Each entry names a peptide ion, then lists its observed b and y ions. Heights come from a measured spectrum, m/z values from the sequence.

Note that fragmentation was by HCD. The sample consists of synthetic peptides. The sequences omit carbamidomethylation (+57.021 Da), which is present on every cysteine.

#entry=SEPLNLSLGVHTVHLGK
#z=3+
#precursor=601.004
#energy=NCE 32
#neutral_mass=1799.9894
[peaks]
147.113/67 y1
204.134/200 y2
217.082/466 b2
317.218/222 y3
396.230/167 y7++
445.764/44 y8++
454.277/222 y4
474.275/44 y9++
530.817/67 y10++
553.346/78 y5
574.333/444 y11++
630.875/244 y12++
654.393/222 y6
687.896/999 y13++
744.438/466 y14++
791.452/344 y7
792.965/788 y15++
947.542/366 y9
1060.626/266 y10
1147.658/344 y11
1260.742/55 y12

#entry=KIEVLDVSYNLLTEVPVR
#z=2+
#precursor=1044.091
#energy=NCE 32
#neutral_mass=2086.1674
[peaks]
175.119/170 y1
242.186/110 b2
371.240/619 y3
470.297/549 b4
583.381/230 b5
599.351/110 y5
698.408/320 b6
700.399/300 y6
797.477/220 b7
813.483/220 y7
884.509/90 b8
926.567/110 y8
1040.610/230 y9
1047.572/50 b9
1161.615/40 b10
1203.673/360 y10
1274.699/80 b11
1290.705/999 y11
1389.774/529 y12
1488.831/40 b13
1504.801/769 y13
1617.873/609 b14
1716.942/220 b15
1845.996/230 y16
1959.080/40 y17

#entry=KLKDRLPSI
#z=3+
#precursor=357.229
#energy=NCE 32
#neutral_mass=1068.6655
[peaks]
132.102/999 y1
219.134/287 y2
242.186/136 b2
316.187/61 y3
321.208/272 b5++
377.750/227 b6++
414.751/61 y7++
426.277/197 b7++
469.793/484 b8++
471.293/91 y8++
485.308/182 b4
585.372/30 y5
641.409/91 b5
700.399/106 y6
754.493/61 b6
828.494/91 y7

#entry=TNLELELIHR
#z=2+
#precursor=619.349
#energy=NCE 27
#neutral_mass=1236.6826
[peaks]
175.119/210 y1
216.098/999 b2
312.178/290 y2
329.182/290 b3
390.740/40 y6++
425.262/240 y3
455.261/30 y7++
458.225/220 b4
511.803/360 y8++
538.346/290 y4
568.825/140 y9++
571.309/80 b5
667.389/559 y5
700.351/70 b6
780.473/779 y6
813.435/70 b7
909.515/759 y7
926.519/30 b8
1022.599/480 y8
1063.578/40 b9
1136.642/10 y9

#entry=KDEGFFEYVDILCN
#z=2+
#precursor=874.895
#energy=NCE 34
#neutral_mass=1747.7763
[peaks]
133.061/110 y1
244.129/70 b2
293.091/999 y2
373.172/40 b3
406.175/140 y3
430.193/10 b4
508.722/20 b8++
577.262/130 b5
615.769/30 b10++
724.330/120 b6
853.373/210 b7
1016.436/170 b8
1115.504/110 b9
1230.531/370 b10
1343.615/130 b11
1456.699/30 b12

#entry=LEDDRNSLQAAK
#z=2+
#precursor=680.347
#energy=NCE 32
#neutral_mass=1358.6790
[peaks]
147.113/999 y1
218.150/849 y2
243.134/260 b2
289.187/649 y3
358.161/50 b3
415.686/90 b7++
417.246/150 y4
444.257/330 y8++
472.228/70 b8++
501.770/789 y9++
530.330/40 y5
536.257/350 b9++
559.283/380 y10++
571.775/220 b10++
607.294/50 b11++
617.362/50 y6
623.805/90 y11++
629.289/70 b5
731.405/60 y7
743.332/80 b6
830.364/290 b7
887.506/40 y8
943.448/599 b8
1071.506/609 b9
1117.560/90 y10
1142.544/470 b10
1213.581/509 b11
1246.602/40 y11

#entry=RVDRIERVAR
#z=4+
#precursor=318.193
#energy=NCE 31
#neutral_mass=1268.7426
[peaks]
175.119/639 y1
246.156/679 y2
251.166/360 y4++
256.177/240 b2
264.156/360 b4++
300.523/999 y7+++
309.182/240 b7+++
315.688/559 y5++
338.865/160 y8+++
345.224/400 y3
365.884/40 b9+++
371.204/519 b3
371.888/999 y9+++
372.230/999 y6++
385.219/400 b6++